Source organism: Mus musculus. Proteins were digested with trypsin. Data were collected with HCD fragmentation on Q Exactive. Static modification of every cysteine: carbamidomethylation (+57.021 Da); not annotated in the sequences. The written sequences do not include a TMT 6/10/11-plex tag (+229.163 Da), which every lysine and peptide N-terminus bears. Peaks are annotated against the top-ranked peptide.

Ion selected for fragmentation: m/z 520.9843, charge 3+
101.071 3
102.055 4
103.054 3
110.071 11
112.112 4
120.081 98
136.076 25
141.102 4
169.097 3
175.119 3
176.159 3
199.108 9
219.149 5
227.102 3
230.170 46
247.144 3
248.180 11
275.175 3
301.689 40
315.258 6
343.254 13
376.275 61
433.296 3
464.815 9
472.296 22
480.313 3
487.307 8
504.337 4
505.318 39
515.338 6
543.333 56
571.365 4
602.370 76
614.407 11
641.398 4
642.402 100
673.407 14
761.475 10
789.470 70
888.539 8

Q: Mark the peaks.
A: 102.06 imm. E, 120.08 imm. F, 141.10 internal AP-CO, 169.10 internal AP, 199.11 internal PE-CO, 219.15 internal VF-CO, 227.10 internal PE, 230.17 intact tag, 247.14 internal VF, 301.69 y3^2, 315.26 a1, 343.25 b1, 376.28 y1, 472.30 b2, 487.31 y2-H2O, 505.32 y2, 515.34 a3, 543.33 b3, 602.37 y3, 614.41 a4, 642.40 b4, 673.41 y4, 761.48 a5, 789.47 b5, 888.54 b6

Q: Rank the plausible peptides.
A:
* LEAVFVAPEK, probability 0.99

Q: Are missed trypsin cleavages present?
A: None present.

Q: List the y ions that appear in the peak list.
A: y1, y2, y3 and y4.

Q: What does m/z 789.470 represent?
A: m/z 789.470 is labelled b5, which refers to the first 5 residues (LEAVF), charge 1+.

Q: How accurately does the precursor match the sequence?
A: The m/z should be 520.9849 in theory, so the error is -1.2 ppm.